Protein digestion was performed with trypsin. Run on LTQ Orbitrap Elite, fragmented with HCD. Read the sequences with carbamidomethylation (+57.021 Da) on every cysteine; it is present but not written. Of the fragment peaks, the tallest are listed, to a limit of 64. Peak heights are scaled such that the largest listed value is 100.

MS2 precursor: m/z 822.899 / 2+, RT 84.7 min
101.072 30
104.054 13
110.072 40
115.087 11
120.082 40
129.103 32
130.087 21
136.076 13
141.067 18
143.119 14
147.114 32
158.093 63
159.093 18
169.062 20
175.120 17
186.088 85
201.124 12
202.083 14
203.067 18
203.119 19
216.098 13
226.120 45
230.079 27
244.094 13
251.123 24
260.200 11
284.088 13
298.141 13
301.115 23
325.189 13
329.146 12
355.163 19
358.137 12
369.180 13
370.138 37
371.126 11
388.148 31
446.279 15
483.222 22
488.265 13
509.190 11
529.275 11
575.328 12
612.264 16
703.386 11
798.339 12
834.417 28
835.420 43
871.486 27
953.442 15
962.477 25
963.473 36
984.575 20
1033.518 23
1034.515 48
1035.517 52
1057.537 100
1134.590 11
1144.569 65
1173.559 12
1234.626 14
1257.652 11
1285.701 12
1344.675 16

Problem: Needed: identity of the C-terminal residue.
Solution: K, that is, lysine.

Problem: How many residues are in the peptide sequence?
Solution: 14 residues in total.

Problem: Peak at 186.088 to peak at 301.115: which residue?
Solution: Taking the difference yields 115.027, in agreement with aspartate (D), residue mass 115.027.

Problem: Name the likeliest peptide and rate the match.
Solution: NADSLSPQEQEWLK (99%)

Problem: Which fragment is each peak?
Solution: 147.114 -> y1, 260.200 -> y2, 446.279 -> y3, 703.386 -> y5, 1057.537 -> y8, 529.275 -> y8^2+, 1144.569 -> y9, 1257.652 -> y10, 1344.675 -> y11, 186.088 -> b2, 301.115 -> b3, 388.148 -> b4, 129.103 -> y1-18, 130.087 -> y1-17, 169.062 -> b2-17, 284.088 -> b3-17, 370.138 -> b4-18, 371.126 -> b4-17, 483.222 -> b5-18, 158.093 -> a2, 201.124 -> SL internal, 203.067 -> DS internal, 226.120 -> PQ internal, 355.163 -> PQE internal, 612.264 -> PQEQE internal, 101.072 -> imm(Q), 159.093 -> imm(W)

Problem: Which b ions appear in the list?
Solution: b2, b3 and b4.

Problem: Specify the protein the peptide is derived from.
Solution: Lysophospholipase (PLB3, A0A1D8PU17), residues 44 to 57.

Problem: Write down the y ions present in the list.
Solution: y1, y2, y3, y5, y8, y9, y10 and y11.